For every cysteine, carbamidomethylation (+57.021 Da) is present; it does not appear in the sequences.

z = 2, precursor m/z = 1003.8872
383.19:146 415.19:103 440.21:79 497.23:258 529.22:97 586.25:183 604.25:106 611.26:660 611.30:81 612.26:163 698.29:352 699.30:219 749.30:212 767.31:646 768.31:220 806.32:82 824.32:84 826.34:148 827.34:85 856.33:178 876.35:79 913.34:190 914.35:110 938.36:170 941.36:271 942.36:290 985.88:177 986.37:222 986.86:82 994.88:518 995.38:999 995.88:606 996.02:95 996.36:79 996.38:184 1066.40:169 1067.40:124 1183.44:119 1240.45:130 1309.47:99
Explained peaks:
- y4, 383.19
- b6-H2O, 415.19
- y5, 440.21
- y6, 497.23
- b8-H2O, 529.22
- b9-H2O, 586.25
- b9, 604.25
- y8, 611.26
- y9, 698.29
- b10-H2O, 749.30
- b10, 767.31
- b10 isotope, 768.31
- b11-H2O, 806.32
- b11, 824.32
- y10, 826.34
- y10 isotope, 827.34
- b12, 938.36
- y11, 941.36
- precursor-H2O^2+, 995.38
- b13, 1066.40
- b13 isotope, 1067.40
- y13, 1183.44
- y14, 1240.45
- b15, 1309.47
Top candidate: SSGGGSGGGYGNQDQSGGGGSGGY [0.90]
Modifications: none
Monoisotopic mass: 2005.7634 Da
Precursor mass error: -1.8 ppm
Share of listed intensity explained: 63%
Bonds covered: 11 of 23
Protein: RNA-binding protein FUS (FUS, P35637)
Location: 185-208
Protein's organism: Homo sapiens
Precursor neutral mass: 2005.760 Da
Cleavage: one end was not made by the enzyme
Order taken from the database: S1-G9, S21-Y24

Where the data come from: The specimen is from Homo sapiens. Proteins were digested with chymotrypsin. Acquired on timsTOF Pro 2. Low-resolution MS/MS; allow 0.5 m/z on fragment masses.